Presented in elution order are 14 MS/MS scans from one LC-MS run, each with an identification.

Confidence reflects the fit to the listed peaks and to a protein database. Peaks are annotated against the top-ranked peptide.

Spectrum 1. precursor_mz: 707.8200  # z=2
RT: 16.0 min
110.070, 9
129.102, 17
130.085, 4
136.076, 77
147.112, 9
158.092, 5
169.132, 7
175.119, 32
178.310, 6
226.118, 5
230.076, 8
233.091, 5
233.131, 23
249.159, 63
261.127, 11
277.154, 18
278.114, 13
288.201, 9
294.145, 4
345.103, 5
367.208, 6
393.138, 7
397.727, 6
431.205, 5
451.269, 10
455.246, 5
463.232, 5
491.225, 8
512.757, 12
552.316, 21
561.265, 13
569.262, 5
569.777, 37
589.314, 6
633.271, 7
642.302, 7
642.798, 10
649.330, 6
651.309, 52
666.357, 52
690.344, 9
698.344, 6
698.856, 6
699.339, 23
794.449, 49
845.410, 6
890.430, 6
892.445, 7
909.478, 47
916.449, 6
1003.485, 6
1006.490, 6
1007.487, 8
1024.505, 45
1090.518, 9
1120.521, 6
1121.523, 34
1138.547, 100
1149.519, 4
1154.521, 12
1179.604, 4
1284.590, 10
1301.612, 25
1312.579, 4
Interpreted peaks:
immonium H: 110.070
y1-18: 129.102
y1-17: 130.085
immonium Y: 136.076
y1: 147.112
a2: 233.131
b2: 261.127
y2: 294.145
y3-64: 367.208
y3: 431.205
y5: 633.271
y7-64: 845.410
y8-64: 916.449
y9-64: 1003.485
y10-64: 1090.518
y10: 1154.521
Suggested sequence: M(+15.99)LSSAYISDHM(+15.99)K 90%
Mods: oxidation on M1 and oxidation on M11; Chemical formula: C59H95N15O21S2; Theoretical neutral mass: 1413.6268 Da; Bonds covered: 5 of 11; Precursor neutral mass: 1413.625 Da

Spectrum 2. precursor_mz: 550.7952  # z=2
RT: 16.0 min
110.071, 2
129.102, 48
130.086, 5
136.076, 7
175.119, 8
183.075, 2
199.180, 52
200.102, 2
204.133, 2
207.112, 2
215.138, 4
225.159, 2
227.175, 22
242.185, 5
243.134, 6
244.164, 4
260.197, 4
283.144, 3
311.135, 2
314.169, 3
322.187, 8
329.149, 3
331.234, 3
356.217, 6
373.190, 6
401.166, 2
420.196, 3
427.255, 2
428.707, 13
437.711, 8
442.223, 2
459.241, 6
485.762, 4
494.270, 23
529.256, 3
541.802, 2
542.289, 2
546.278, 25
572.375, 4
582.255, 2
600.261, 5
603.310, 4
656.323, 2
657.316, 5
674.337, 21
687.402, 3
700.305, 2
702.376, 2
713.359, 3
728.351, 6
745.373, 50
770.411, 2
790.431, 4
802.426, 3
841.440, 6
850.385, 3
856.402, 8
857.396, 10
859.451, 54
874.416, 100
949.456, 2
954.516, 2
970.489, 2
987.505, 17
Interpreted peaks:
immonium H: 110.071
y1: 175.119
a2: 199.180
int(AQ): 200.102
int(LE-28): 215.138
b2: 227.175
int(LE): 243.134
int(LEA): 314.169
y2: 322.187
b3: 356.217
y6^2: 373.190
b4: 427.255
y7-18^2: 428.707
y7^2: 437.711
y3-17: 442.223
y4-17: 529.256
y4: 546.278
y5-18: 656.323
y5-17: 657.316
y5: 674.337
y6-17: 728.351
y6: 745.373
y7-18: 856.402
y7-17: 857.396
y7: 874.416
y8: 987.505
Suggested sequence: LLEAQSHFR 99%
Mods: none; Chemical formula: C49H77N15O14; Theoretical neutral mass: 1099.5774 Da; Bonds covered: 7 of 8; Precursor neutral mass: 1099.576 Da
Probably co-isolated: LKGDDLQAIK/2 at m/z 550.82, with b2 242.185, y2 260.197, y3 331.234, y5 572.375, y6 687.402, y7 802.426, b8 841.440, y8 859.451

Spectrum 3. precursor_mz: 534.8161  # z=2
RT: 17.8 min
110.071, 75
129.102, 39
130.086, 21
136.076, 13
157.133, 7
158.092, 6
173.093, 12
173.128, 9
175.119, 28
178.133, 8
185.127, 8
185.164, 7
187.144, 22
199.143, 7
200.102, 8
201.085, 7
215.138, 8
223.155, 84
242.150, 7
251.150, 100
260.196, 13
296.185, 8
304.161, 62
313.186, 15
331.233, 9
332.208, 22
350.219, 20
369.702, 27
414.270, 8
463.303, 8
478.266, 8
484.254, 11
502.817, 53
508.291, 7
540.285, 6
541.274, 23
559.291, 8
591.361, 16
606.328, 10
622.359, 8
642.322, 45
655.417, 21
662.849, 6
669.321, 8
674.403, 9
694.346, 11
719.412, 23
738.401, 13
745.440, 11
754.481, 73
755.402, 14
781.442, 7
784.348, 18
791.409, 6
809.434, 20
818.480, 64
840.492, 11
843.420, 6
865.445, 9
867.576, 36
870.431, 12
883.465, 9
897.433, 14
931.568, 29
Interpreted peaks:
immonium H: 110.071
y1-18: 129.102
y1-17: 130.086
a2: 223.155
int(LQ): 242.150
b2: 251.150
y2: 260.196
b5^2: 296.185
y3: 331.233
b3-18: 332.208
b3: 350.219
b6^2: 369.702
y4-64: 414.270
b4: 463.303
y4: 478.266
parent-64^2: 502.817
b5: 591.361
y5: 606.328
y6-64: 655.417
b6-64: 674.403
y6: 719.412
b6: 738.401
b7-64: 745.440
y7-64: 754.481
a7: 781.442
b7: 809.434
y7: 818.480
y8: 931.568
Suggested sequence: HLVLQM(+15.99)ALK 99%
Mods: oxidation on M6; Chemical formula: C48H85N13O12S; Theoretical neutral mass: 1067.6161 Da; Bonds covered: 7 of 8; Precursor neutral mass: 1067.618 Da
Probably co-isolated: IAQITGPPDR/2 at m/z 534.29, with y1 175.119, b2 185.127, b3 313.186, y4 484.254, y5 541.274, y6 642.322, y7 755.402, y8 883.465

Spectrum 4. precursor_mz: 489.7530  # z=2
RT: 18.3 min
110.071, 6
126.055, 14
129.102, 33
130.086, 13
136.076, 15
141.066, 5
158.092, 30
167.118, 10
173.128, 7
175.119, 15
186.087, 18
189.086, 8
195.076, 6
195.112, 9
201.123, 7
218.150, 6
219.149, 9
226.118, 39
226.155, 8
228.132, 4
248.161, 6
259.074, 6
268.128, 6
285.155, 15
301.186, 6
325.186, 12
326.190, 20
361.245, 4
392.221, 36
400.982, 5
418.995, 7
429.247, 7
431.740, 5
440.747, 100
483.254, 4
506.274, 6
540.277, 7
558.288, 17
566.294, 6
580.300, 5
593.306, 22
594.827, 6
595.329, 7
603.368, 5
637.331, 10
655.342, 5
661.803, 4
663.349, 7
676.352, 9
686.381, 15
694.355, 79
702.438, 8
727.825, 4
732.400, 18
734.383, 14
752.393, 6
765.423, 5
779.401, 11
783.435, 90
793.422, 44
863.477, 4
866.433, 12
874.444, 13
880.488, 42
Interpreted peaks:
a2: 158.092
y1: 175.119
b2: 186.087
b3-17: 268.128
b3: 285.155
y4: 506.274
y5: 593.306
y6: 694.355
y7: 793.422
Suggested sequence: NAVTSMSIR 99%
Mods: none; Chemical formula: C39H71N13O14S; Theoretical neutral mass: 977.4964 Da; Bonds covered: 5 of 8; Precursor neutral mass: 977.491 Da

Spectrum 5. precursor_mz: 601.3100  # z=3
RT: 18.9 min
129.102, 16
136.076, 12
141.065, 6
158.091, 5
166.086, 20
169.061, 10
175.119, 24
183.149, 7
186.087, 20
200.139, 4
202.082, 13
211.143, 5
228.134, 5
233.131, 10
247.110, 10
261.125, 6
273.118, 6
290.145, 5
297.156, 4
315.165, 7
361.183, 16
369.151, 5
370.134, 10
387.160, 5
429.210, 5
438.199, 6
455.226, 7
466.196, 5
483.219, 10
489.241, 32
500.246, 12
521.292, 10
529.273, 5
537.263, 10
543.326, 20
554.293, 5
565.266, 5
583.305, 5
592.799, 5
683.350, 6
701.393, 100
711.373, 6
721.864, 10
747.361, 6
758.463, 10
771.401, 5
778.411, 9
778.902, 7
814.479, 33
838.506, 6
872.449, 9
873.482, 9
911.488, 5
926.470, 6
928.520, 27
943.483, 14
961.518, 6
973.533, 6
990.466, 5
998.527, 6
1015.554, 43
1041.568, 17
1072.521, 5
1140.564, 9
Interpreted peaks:
y1-17: 158.091
y1: 175.119
b2: 247.110
y10^2: 521.292
y5: 543.326
b6-64: 583.305
y14^2: 721.864
y7: 758.463
y15^2: 778.411
y8: 873.482
y10: 1041.568
Suggested sequence: VM(+15.99)LGETNPADSKPGTIR 90%
Mods: oxidation on M2; Chemical formula: C75H128N22O27S; Theoretical neutral mass: 1800.9040 Da; Bonds covered: 7 of 16; Precursor neutral mass: 1800.908 Da
Probably co-isolated: ANSNLVLQADR/2 at m/z 600.82, with b2 186.087, b3 273.118, y2 290.145, y3 361.183, b4 387.160, y4 489.241, b5 500.246, y6 701.393, y7 814.479, y8 928.520, y9 1015.554

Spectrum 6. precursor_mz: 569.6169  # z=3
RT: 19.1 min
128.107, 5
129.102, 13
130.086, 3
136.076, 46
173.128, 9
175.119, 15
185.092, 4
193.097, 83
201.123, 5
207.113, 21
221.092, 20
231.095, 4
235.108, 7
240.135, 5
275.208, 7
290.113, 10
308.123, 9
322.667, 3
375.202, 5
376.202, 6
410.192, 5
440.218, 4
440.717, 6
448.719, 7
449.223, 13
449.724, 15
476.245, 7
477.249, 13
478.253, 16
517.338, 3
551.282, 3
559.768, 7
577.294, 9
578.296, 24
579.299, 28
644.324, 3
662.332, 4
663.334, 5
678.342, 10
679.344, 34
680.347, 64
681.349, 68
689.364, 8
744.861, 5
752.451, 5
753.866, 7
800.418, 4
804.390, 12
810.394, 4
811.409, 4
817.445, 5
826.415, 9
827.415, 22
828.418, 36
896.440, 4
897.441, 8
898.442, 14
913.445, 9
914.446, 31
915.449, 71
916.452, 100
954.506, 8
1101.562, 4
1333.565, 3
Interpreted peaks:
y1-18: 129.102
y1-17: 130.086
a2: 173.128
b2: 201.123
y2: 275.208
y4: 517.338
y9^2: 551.282
y11-18^2: 680.347
y12-18^2: 744.861
y12^2: 753.866
y7-17: 800.418
y13^2: 804.390
y7: 817.445
y8: 954.506
y9: 1101.562
Suggested sequence: VTEEFFHQGDIEKK 90%
Mods: none; Chemical formula: C77H115N19O25; Theoretical neutral mass: 1705.8312 Da; Bonds covered: 7 of 13; Precursor neutral mass: 1705.829 Da

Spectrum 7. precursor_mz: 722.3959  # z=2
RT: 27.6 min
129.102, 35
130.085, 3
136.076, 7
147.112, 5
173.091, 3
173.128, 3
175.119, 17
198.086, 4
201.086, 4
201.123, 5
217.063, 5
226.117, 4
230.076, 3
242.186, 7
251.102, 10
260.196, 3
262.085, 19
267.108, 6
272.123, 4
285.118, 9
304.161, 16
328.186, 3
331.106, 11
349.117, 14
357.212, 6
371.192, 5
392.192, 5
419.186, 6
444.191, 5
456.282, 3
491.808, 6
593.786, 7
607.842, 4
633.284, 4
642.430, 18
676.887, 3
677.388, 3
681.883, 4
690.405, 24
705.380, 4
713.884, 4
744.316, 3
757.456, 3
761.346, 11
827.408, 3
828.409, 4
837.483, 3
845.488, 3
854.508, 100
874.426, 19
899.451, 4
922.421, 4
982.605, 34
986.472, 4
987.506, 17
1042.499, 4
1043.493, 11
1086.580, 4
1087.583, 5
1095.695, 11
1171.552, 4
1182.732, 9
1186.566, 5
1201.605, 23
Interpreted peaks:
int(SI-28): 173.128
y1: 175.119
b2-64: 198.086
int(SI): 201.123
int(IK): 242.186
b2: 262.085
b3-64: 285.118
b3-18: 331.106
b3: 349.117
b4-18: 444.191
y8^2: 491.808
y5: 642.430
parent-64^2: 690.405
parent-17^2: 713.884
y6: 757.456
y7-17: 837.483
y7: 854.508
y8: 982.605
y9: 1095.695
Suggested sequence: M(+15.99)NSIKPDLIQLR 90%; or LKDVLLQVDDER via the M+1 peak 5%
Different peptides fit this precursor.
Mods: oxidation on M1; Chemical formula: C62H110N18O19S; Theoretical neutral mass: 1442.7915 Da; Bonds covered: 7 of 11; Precursor neutral mass: 1442.777 Da

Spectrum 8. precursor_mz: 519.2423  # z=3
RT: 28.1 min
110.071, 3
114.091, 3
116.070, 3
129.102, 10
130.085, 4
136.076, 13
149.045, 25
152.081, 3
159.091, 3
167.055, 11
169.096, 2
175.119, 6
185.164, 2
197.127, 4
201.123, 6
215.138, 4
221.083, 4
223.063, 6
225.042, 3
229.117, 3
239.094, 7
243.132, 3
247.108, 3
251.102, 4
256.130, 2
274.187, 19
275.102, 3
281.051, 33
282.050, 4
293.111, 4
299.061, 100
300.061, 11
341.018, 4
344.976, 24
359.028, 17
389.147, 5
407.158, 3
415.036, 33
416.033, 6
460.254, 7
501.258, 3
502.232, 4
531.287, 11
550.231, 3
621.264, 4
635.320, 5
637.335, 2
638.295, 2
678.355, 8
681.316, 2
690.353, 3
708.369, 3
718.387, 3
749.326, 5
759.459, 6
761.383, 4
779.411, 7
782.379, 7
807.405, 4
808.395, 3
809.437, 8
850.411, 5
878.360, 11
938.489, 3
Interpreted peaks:
immonium Y: 136.076
y1: 175.119
a2: 251.102
y2: 274.187
y4: 460.254
y5: 531.287
b4: 550.231
b5: 621.264
y6: 678.355
b6: 749.326
y7: 807.405
b7: 878.360
Suggested sequence: DYRDAQEFAADVR 99%
Mods: none; Chemical formula: C66H98N20O24; Theoretical neutral mass: 1554.7063 Da; Bonds covered: 8 of 12; Precursor neutral mass: 1554.705 Da

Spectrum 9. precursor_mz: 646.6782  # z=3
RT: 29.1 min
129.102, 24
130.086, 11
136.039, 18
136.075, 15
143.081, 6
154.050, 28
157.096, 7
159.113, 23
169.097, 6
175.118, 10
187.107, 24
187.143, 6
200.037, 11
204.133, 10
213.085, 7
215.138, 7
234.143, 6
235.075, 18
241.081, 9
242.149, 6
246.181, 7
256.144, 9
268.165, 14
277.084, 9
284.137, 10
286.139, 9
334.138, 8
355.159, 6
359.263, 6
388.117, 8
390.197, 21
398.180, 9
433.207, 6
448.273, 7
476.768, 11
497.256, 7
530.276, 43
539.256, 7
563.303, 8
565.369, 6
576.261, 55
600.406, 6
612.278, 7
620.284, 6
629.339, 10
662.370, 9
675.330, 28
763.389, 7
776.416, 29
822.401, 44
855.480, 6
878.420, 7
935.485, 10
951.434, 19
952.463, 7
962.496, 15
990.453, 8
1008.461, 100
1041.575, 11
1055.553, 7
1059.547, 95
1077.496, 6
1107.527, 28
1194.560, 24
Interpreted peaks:
a2: 129.102
y1-17: 130.086
b2: 157.096
y2: 246.181
b3-17: 268.165
y3: 359.263
y5: 600.406
b11^2: 620.284
Suggested sequence: VGKDHTLEDEDVIQIVK 90%
Mods: none; Chemical formula: C84H140N22O30; Theoretical neutral mass: 1937.0106 Da; Bonds covered: 5 of 16; Precursor neutral mass: 1937.013 Da
Probably co-isolated: VSVGEFVGEGEGK/2 at m/z 647.32, with b2 187.107, y2 204.133, y4 390.197, y6 576.261, y7 675.330, y8 822.401, y9 951.434, y10 1008.461, y11 1107.527, y12 1194.560

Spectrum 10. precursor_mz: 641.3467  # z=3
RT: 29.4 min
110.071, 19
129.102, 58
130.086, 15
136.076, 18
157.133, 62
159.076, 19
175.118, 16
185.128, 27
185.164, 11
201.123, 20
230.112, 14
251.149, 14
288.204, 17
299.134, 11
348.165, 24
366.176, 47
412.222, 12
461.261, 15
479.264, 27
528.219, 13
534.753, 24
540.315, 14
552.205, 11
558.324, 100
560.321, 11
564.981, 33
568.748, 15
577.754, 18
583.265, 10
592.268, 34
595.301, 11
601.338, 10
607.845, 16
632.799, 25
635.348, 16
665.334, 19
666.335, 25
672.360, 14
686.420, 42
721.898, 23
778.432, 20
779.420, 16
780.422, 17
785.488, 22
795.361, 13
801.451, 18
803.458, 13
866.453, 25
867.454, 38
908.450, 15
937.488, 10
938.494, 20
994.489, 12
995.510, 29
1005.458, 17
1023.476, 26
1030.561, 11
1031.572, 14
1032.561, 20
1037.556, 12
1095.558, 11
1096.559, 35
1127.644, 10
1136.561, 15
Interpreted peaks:
y1-18: 129.102
y1-17: 130.086
y6-18: 540.315
y6: 558.324
y13^2: 607.845
parent-18^3: 635.348
y7: 686.420
y8: 785.488
y12: 1127.644
Suggested sequence: (-17.03)-QVQLQQSGGDLVKPGGSLK 90%
Mods: cyclisation to pyroglutamate on the N-terminus; Chemical formula: C83H140N24O28; Theoretical neutral mass: 1921.0269 Da; Bonds covered: 5 of 18; Precursor neutral mass: 1921.018 Da

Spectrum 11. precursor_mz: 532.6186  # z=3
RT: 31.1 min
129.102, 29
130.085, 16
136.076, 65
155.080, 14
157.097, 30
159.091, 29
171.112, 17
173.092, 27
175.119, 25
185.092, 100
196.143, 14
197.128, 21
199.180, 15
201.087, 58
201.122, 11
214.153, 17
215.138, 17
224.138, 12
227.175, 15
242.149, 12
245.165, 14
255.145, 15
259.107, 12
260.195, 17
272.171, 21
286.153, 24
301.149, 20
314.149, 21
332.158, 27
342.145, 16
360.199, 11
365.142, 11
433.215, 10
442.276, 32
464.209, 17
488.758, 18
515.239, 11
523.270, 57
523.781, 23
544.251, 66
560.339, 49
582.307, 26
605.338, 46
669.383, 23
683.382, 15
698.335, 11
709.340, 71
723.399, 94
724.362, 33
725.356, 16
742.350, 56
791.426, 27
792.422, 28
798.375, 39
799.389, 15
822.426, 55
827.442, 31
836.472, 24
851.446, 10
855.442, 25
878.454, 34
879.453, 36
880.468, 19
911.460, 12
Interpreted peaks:
y1-18: 129.102
y1-17: 130.085
immonium Y: 136.076
y2: 260.195
int(SNV): 301.149
int(YSN): 365.142
int(EFR): 433.215
int(YSNV): 464.209
b4-18: 544.251
y5: 560.339
y11^2: 669.383
y6: 723.399
b12^2: 725.356
b6-18: 742.350
y7: 836.472
b7-18: 855.442
Suggested sequence: EEFRPTIYSNVIK 90%
Mods: none; Chemical formula: C73H114N18O22; Theoretical neutral mass: 1594.8355 Da; Bonds covered: 6 of 12; Precursor neutral mass: 1594.834 Da

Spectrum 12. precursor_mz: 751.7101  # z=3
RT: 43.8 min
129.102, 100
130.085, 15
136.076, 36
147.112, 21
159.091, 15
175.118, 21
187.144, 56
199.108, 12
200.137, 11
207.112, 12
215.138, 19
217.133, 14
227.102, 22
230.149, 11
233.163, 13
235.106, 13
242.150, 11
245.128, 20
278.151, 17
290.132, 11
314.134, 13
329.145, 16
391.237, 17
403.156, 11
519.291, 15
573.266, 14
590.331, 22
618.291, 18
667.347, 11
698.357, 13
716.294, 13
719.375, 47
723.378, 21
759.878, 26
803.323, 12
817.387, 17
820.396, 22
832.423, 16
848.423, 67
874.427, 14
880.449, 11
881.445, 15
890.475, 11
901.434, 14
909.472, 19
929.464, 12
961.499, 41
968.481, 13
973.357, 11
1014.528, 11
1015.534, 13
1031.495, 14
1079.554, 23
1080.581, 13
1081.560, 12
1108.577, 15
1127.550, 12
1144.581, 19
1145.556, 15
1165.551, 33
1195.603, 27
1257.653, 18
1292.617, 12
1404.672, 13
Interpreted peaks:
y1-18: 129.102
y1-17: 130.085
y1: 147.112
a2: 187.144
b2: 215.138
y2: 278.151
int(SPE): 314.134
int(EAQ): 329.145
y3: 391.237
y4: 519.291
y5: 590.331
y6: 719.375
b8: 832.423
y7: 848.423
b9: 929.464
y8: 961.499
y9: 1108.577
b11-18: 1127.550
b11: 1145.556
y10: 1195.603
b12: 1292.617
y12-17: 1404.672
Suggested sequence: TLKPGTM(+15.99)SPESFLEEAQIMK 99%
Mods: oxidation on M7; Chemical formula: C98H161N23O33S2; Theoretical neutral mass: 2252.1069 Da; Bonds covered: 13 of 19; Precursor neutral mass: 2252.108 Da

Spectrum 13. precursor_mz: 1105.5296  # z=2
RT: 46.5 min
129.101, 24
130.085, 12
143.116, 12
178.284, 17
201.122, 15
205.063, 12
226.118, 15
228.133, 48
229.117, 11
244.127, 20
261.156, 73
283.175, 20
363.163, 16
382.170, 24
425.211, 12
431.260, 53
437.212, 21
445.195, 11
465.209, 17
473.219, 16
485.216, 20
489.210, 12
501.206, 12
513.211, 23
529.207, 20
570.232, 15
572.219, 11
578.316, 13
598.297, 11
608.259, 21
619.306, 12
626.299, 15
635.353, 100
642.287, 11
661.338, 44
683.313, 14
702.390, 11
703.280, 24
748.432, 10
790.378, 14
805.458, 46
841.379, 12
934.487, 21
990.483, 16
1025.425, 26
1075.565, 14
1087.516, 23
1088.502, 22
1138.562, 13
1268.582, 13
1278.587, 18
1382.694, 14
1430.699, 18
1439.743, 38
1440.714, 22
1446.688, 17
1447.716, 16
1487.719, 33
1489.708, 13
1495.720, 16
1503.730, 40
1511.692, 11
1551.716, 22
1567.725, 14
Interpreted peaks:
y1-18: 129.101
y1-17: 130.085
a2: 143.116
int(GPA): 226.118
b3: 228.133
y2-17: 244.127
y2: 261.156
y4: 431.260
b6-17: 513.211
b7-17: 626.299
y6: 635.353
b8-17: 683.313
y7: 748.432
y8: 805.458
y9: 934.487
y11: 1138.562
y12-17: 1268.582
y16-64: 1503.730
b17-64: 1511.692
y16: 1567.725
Suggested sequence: GIGMGNLGPAGM(+15.99)GM(+15.99)EGIGFGINK 85%
Mods: oxidation on M12 and oxidation on M14; Chemical formula: C93H152N26O30S3; Theoretical neutral mass: 2209.0330 Da; Bonds covered: 9 of 22; Precursor neutral mass: 2209.045 Da

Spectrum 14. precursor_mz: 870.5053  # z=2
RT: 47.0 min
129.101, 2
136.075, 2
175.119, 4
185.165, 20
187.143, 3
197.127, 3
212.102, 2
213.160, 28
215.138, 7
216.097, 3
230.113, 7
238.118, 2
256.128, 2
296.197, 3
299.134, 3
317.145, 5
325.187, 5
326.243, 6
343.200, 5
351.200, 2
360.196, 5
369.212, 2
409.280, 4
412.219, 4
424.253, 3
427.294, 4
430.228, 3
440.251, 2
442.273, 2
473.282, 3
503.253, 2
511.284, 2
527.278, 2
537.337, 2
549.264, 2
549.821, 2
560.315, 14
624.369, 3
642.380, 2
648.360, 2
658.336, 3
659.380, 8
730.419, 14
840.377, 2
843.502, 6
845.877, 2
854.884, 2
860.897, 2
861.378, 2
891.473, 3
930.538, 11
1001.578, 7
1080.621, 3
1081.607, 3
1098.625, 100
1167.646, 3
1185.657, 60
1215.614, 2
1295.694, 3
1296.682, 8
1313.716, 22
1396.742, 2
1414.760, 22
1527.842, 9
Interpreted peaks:
y1: 175.119
a2: 185.165
int(LT-28): 187.143
int(LT-18): 197.127
int(TQ-18): 212.102
b2: 213.160
int(LT): 215.138
int(QS): 216.097
int(TQ): 230.113
int(SPA-18): 238.118
int(SPA): 256.128
int(TQS-18): 299.134
int(TQS): 317.145
int(LTQ-18): 325.187
b3: 326.243
int(LTQ): 343.200
y3: 360.196
int(PASL): 369.212
b4-18: 409.280
b4: 427.294
int(LTQS): 430.228
int(PASLA): 440.251
y4: 473.282
b5-18: 537.337
y11^2: 549.821
y5: 560.315
b6-18: 624.369
b6: 642.380
y13-18^2: 648.360
y6: 659.380
y7: 730.419
y8: 843.502
y9: 930.538
y10: 1001.578
y11-18: 1080.621
y11: 1098.625
y12-18: 1167.646
y12: 1185.657
y13-18: 1295.694
y13-17: 1296.682
y13: 1313.716
y14-18: 1396.742
y14: 1414.760
y15: 1527.842
Suggested sequence: IVLTQSPASLAVSLGQR 99%
Mods: none; Chemical formula: C76H134N22O24; Theoretical neutral mass: 1738.9941 Da; Bonds covered: 14 of 16; Precursor neutral mass: 1738.996 Da

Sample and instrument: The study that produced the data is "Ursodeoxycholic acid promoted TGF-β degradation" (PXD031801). Sample organism: Mus musculus. The study asks how ursodeoxycholic acid lowers TGF-β1 protein via the TGR5-cAMP-PKA axis. Immunoprecipitates from HEK293T cells overexpressing TGF-β1, with or without PKA catalytic subunit (PRKACA), were analysed by LC-MS/MS. The aim was to find interacting proteins and Ser/Thr phosphorylation sites of TGF-β1. The digestion used trypsin. Fragment spectra were generated by HCD and measured on Orbitrap Fusion Lumos.